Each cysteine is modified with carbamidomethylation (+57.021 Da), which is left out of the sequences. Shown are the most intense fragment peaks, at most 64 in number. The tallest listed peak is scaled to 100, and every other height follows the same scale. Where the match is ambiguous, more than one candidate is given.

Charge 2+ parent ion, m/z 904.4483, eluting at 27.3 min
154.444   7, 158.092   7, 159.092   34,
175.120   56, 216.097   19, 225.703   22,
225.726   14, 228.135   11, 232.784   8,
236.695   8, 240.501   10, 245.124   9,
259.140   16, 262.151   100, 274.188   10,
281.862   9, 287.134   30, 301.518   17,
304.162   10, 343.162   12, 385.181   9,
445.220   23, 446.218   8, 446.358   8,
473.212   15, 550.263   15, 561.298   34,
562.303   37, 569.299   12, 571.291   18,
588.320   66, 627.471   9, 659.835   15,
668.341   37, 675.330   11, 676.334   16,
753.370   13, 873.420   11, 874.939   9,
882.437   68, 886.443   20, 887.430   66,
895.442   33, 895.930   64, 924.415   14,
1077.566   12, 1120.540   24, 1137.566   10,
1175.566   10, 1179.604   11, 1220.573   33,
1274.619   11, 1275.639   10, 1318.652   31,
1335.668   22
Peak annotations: y1 = 175.12, y2 = 304.16, y4 = 588.32, y9 = 1137.57, y9^2 = 569.30, y11 = 1335.67, y11^2 = 668.34, b3 = 216.10, b4 = 287.13, b5 = 473.21, b12 = 1220.57, y1-NH3 = 158.09, y4-NH3 = 571.29, y7-NH3 = 924.42, y9-NH3 = 1120.54, y11-NH3 = 1318.65, y11-NH3^2 = 659.84, a4 = 259.14, a5 = 445.22, p-H2O^2 = 895.44, p-NH3^2 = 895.93, internal PVTHD = 550.26, imm. W = 159.09
Possible sequences:
1) TGGAWPTPVTHDQRER (confidence 90%)
Formula: C77H118N26O25
Precursor mass error: +3.3 ppm
Backbone bonds with an ion: 7 of 15
Protein match: SCO5717 family growth-regulating ATPase (OGH68_27025, A0ABY6ICM0)
Position in protein: 563-578
Species: Streptomyces peucetius
Observed mass: 1806.882 Da
Order taken from the database: T1-G3, P6-T7, P8-D12, Q13-R14

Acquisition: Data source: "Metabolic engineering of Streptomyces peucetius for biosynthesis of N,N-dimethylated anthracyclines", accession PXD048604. The sample originates from Streptomyces peucetius subsp. caesius. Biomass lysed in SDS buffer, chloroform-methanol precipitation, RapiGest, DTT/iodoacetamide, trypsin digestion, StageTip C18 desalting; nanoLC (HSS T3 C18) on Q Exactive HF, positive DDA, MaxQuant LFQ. Cleaved with trypsin. These are HCD spectra acquired on Q Exactive HF.